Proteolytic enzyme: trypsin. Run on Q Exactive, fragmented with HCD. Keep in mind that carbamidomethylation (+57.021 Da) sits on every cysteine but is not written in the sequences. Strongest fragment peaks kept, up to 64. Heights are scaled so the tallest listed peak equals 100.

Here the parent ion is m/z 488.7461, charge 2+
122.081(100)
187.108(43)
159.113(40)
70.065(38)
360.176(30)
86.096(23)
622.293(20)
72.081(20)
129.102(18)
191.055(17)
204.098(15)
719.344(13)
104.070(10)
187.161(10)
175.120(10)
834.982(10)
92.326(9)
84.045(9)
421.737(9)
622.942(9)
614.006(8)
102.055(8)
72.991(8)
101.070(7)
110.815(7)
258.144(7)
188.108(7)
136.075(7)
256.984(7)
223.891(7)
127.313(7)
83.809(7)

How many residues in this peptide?
It has 9 residues.

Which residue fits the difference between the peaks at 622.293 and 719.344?
The gap amounts to 97.051; the matching residue is proline (P) at residue mass 97.053.

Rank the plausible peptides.
SVAPGNFER (0.98)

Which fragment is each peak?
Imm-P 70.065
Imm-V 72.081
Imm-E-H2O 84.045
Imm-E 102.055
a2 159.113
y1 175.120
b2 187.108
b3 258.144
y6²⁺ 360.176
y5 622.293
y6 719.344

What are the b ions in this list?
b2 and b3.